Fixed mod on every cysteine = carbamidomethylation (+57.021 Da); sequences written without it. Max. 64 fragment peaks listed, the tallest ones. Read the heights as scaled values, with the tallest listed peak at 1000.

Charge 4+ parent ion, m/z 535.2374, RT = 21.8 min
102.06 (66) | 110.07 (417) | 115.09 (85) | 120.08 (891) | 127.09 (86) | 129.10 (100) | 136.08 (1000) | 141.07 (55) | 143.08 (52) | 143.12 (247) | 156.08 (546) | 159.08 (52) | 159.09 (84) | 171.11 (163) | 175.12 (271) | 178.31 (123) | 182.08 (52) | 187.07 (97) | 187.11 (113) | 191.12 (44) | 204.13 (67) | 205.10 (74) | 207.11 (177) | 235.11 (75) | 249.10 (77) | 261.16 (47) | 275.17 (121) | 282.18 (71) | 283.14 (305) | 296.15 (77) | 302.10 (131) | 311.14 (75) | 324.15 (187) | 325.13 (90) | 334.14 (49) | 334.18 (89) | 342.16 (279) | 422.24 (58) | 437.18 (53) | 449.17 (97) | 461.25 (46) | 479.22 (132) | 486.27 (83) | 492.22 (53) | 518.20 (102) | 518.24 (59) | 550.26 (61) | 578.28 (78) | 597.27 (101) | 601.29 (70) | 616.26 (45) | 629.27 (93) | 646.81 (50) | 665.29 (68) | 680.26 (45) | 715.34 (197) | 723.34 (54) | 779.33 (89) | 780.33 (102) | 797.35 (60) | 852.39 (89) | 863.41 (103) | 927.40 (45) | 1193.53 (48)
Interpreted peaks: 102.06 imm. E | 110.07 imm. H | 120.08 imm. F | 136.08 imm. Y | 143.12 a2 | 156.08 y1 | 159.08 int(GE-CO) | 159.09 imm. W | 171.11 b2 | 187.07 int(GE) | 205.10 int(FG) | 207.11 int(AY-CO) | 235.11 int(AY) | 283.14 int(YF-CO) | 302.10 int(GED) | 311.14 int(YF) | 324.15 y2-H2O | 334.14 int(FGE) | 334.18 b3 | 342.16 y2 | 449.17 int(FGED) | 479.22 y3 | 578.28 y4 | 597.27 y10-CH4SO^2 | 629.27 y10^2 | 715.34 y5 | 1193.53 y10-CH4SO
Potential peptides:
1) VAYFGEDVGM(+15.99)NSHHVHWH (prob. 99%)
Matched intensity: 67%; Bond coverage: 8 of 17; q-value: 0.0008; Protein's organism: Scylla paramamosain; Precursor neutral mass: 2136.920 Da; Termini: one end was not made by the enzyme; Order taken from the database: V1-A2, F4-V8, G9-H13

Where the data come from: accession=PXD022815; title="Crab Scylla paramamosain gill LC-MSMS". The analysed material came from Scylla paramamosain. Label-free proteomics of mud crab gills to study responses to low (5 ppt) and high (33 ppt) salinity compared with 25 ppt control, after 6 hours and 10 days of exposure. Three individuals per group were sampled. enzyme=trypsin. MS/MS on Orbitrap Fusion Lumos, fragmentation by HCD.